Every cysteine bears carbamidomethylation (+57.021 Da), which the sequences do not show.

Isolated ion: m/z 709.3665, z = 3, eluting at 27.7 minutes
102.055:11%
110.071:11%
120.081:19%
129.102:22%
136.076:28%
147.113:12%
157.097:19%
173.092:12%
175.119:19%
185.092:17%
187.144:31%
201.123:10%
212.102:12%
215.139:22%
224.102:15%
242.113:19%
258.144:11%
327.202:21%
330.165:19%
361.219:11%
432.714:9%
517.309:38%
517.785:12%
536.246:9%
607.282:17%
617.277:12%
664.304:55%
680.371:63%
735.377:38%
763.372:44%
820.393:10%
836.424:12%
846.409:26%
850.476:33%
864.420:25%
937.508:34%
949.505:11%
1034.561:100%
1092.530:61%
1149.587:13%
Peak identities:
- y1+, 175.12
- y3+, 361.22
- y5+, 517.31
- y6+, 680.37
- y8+, 850.48
- y9+, 937.51
- y10+, 1034.56
- y10++, 517.79
- y11+, 1149.59
- b4+, 536.25
- b5+, 607.28
- b6+, 664.30
- b7+, 763.37
- b8+, 864.42
- b8++, 432.71
- b10+, 1092.53
- b8-H2O+, 846.41
- a7+, 735.38
- a8+, 836.42
- internal GV-CO, 129.10
- internal GV, 157.10
- internal PS, 185.09
- internal TL-CO, 187.14
- internal VT, 201.12
- internal TL, 215.14
- internal PSG-H2O, 224.10
- internal PSG, 242.11
- internal GVT, 258.14
- internal TLD, 330.17
- immonium E, 102.06
- immonium Y, 136.08
Assignment: RESYAGVTLDPSGIYGVVSR
Probability: 99%
Close rivals: none in contention
Formula: C93H148N26O31
Monoisotopic mass: 2125.0804 Da
Share of listed intensity explained: 88%
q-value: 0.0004
From protein: Complement C5 (C5, A0A9L0RMF3)
Residues: 936-955

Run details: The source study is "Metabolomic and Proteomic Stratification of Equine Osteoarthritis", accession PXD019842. Organism of origin: Equus caballus. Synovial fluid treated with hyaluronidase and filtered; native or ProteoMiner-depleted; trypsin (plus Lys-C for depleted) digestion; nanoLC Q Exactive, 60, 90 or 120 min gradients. Recorded for this sample: material: synovial fluid; extract: ProteoMiner depleted. Digestion protease: trypsin. Mass spectrometer: Q Exactive.